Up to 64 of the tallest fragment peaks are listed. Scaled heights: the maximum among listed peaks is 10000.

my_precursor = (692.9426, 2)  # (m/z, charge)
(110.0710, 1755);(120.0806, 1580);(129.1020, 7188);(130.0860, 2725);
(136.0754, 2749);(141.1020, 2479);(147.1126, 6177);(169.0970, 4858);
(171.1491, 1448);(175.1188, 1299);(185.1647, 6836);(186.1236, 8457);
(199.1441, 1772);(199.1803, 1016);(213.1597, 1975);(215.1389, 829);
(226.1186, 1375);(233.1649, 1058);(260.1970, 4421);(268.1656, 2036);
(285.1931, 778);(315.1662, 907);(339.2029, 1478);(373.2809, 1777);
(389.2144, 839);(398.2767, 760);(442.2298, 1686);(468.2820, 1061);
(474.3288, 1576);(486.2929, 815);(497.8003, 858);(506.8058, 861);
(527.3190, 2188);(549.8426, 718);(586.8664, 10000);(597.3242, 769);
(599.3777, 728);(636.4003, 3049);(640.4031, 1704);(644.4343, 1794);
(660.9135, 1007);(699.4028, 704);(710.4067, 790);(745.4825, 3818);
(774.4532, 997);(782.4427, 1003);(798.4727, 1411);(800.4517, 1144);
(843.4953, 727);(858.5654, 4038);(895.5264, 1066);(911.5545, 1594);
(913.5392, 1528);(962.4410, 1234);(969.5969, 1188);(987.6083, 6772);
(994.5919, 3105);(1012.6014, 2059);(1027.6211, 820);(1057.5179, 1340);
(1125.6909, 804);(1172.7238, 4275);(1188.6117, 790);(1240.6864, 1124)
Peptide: IVK[+57.0215]ELTGLTLIK, about even or IVK[+57.0215]ELTGLTLLK, about even
These differ only by I and L, which have the same mass.
Fragment ions, assuming the first:
m/z 586.8664: y10++
m/z 129.1020: y1-H2O+
m/z 185.1647: a2+
m/z 987.6083: y9+
m/z 147.1126: y1+
m/z 260.1970: y2+
m/z 1172.7238: y10+
m/z 858.5654: y8+
m/z 745.4825: y7+
m/z 994.5919: b9-H2O+
m/z 636.4003: y11++
m/z 130.0860: y1-NH3+
m/z 527.3190: b4+
m/z 1012.6014: b9+
m/z 213.1597: b2+
m/z 644.4343: y6+
m/z 373.2809: y3+
m/z 640.4031: b5+
m/z 911.5545: b8+
m/z 474.3288: y4+
m/z 798.4727: b7+
m/z 969.5969: y9-H2O+
m/z 315.1662: int. K[+57.0215]E
m/z 506.8058: b9++
m/z 497.8003: b9-H2O++
m/z 215.1389: int. LT
m/z 1125.6909: b10+
m/z 285.1931: int. VK[+57.0215]
m/z 398.2767: b3+

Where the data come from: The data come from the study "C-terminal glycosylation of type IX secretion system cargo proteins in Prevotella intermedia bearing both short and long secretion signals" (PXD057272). The sample material stems from Prevotella intermedia ATCC 25611 = DSM 20706. Sample conditions: strain: ATCC 25611; medium: brain-heart infusion and tryptic soy broth with hemin, vitamin K and cysteine; time: 24 h growth. Digestion protease: trypsin. Instrument of acquisition: Orbitrap Fusion Lumos.